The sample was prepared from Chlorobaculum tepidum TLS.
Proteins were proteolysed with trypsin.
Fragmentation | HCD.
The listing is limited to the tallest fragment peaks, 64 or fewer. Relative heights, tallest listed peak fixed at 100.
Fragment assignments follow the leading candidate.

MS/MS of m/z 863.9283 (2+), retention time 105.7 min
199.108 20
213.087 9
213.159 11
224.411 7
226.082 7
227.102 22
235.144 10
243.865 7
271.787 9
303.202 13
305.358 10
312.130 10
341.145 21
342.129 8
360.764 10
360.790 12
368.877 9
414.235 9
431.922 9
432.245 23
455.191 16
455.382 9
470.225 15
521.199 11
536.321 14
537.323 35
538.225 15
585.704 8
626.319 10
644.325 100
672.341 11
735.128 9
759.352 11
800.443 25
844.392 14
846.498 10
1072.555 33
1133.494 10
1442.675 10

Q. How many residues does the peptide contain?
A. Residue count: 16.

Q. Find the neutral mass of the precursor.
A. M = (m/z − 1.00728) × 2 = 1725.842 Da.

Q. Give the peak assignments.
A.
199.11,a2
213.09,DP internal
227.10,b2
303.20,y3
341.15,b3
342.13,PDE internal
414.24,y4-H2O
432.25,y4
455.19,b4
538.23,b5-H2O
626.32,y6-H2O
644.33,y6
759.35,y7
1072.56,y10

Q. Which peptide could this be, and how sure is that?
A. PENNTVSLLDPDEGVK
Probability correct: 0.99

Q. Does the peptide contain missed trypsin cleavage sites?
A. Missed cleavages: none.

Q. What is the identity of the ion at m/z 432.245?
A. m/z 432.245: y4, the last 4 residues (EGVK), charge 1+.

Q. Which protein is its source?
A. DNA-directed RNA polymerase subunit beta (rpoB, Q8KG15), residues 728 to 743.

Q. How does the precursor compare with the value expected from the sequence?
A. With a calculated m/z of 863.9283, the error comes to 0.0 ppm.